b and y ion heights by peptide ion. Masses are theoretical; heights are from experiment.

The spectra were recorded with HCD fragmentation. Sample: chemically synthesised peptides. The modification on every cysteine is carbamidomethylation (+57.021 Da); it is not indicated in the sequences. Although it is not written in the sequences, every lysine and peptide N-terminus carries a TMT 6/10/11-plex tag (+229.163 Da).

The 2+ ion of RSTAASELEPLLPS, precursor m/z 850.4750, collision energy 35
203.103 809 y2
316.187 80 y3
386.271 20 b1
466.754 250 b7^2
523.296 230 b8^2
526.324 20 y5
587.817 839 b9^2
636.343 999 b10^2
645.388 10 b4
692.885 509 b11^2
716.425 20 b5
749.427 100 b12^2
803.457 20 b6
932.500 160 b7
1045.584 90 b8
1174.627 500 b9
1384.763 150 b11
1497.847 120 b12

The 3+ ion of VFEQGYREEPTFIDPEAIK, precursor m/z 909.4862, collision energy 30
329.239 60 b1
376.276 90 y1
393.750 40 y5^2
476.307 20 b2
489.360 40 y2
555.301 20 b7^2
560.397 60 y3
605.350 30 b3
619.822 20 b8^2
680.390 10 y10^2
684.343 140 b9^2
689.440 20 y4
733.408 20 b4
783.393 30 b11^2
786.492 629 y5
790.430 10 b5
856.928 70 b12^2
901.519 60 y6
913.470 80 b13^2
953.493 10 b6
970.983 999 b14^2
997.525 20 y15^2
1014.603 20 y7
1061.555 40 y16^2
1084.031 40 b16^2
1119.549 40 b17^2
1126.076 20 y17^2
1161.672 10 y8
1176.091 20 b18^2
1199.610 80 y18^2
1359.772 50 y10
1367.679 20 b9
1940.959 30 b14

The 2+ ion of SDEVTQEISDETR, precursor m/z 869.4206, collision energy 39
175.119 500 y1
276.167 999 y2
317.202 200 b1
405.209 789 y3
432.229 759 b2
520.236 80 y4
561.272 699 b3
607.268 170 y5
660.340 480 b4
720.352 270 y6
761.388 270 b5
849.395 100 y7
889.446 240 b6
977.453 80 y8
1018.489 450 b7
1078.501 170 y9
1131.573 110 b8
1177.570 190 y10
1218.605 50 b9
1306.612 230 y11
1333.632 140 b10
1421.639 50 y12
1462.675 70 b11
1563.722 40 b12